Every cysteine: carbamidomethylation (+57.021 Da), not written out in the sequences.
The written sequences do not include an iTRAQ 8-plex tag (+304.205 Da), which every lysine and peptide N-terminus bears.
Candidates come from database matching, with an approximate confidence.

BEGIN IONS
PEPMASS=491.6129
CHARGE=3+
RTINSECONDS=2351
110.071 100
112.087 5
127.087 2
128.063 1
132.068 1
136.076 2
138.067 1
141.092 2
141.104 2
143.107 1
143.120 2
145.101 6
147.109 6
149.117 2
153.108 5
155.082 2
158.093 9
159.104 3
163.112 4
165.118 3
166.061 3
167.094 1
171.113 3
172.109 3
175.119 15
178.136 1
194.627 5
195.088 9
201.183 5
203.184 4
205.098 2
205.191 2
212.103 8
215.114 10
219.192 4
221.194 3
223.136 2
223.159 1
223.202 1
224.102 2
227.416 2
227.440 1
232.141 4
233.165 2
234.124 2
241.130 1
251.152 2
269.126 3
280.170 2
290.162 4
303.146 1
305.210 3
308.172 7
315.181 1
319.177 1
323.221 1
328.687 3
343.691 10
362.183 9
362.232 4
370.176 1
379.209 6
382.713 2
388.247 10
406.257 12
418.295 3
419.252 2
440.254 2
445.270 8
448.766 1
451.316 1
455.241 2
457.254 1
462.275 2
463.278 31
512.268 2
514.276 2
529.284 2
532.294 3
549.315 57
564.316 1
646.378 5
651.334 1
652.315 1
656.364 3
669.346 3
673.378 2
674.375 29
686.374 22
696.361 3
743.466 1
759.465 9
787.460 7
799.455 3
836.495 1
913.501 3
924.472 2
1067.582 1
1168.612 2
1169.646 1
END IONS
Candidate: TGPNLHGLFGR - 99%
Modified residues: only the fixed ones; Elemental formula: C59[13C]7H105N20[15N]O17; Monoisotopic mass: 1471.8203 Da; Matched intensity: 73%; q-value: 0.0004; Residues the ladder does not order: G7-L8
Fragment assignments:
- Imm-H, 110.07
- Imm-R-17, 112.09
- internal GP-28, 127.09
- internal GL-28, 143.12
- internal GP, 155.08
- y1-17, 158.09
- internal HG-28, 167.09
- internal GL, 171.11
- y1, 175.12
- internal HG, 195.09
- internal FG, 205.10
- internal PN, 212.10
- y2-17, 215.11
- y2, 232.14
- internal LH, 251.15
- internal GPN, 269.13
- tag ion, 305.21
- internal LHG, 308.17
- y6^2, 343.69
- y3-17, 362.18
- y3, 379.21
- b1, 406.26
- b2-18, 445.27
- internal HGLF, 455.24
- y8^2, 457.25
- b2, 463.28
- y5-17, 532.29
- y5, 549.32
- b4-18, 656.36
- y6-17, 669.35
- b4, 674.38
- y6, 686.37
- a5, 759.47
- b5, 787.46
- y7, 799.46
- y8, 913.50
- y10, 1067.58

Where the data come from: Sample origin: Capra hircus. Digestion of the proteins employed trypsin. These spectra were measured on Q Exactive HF.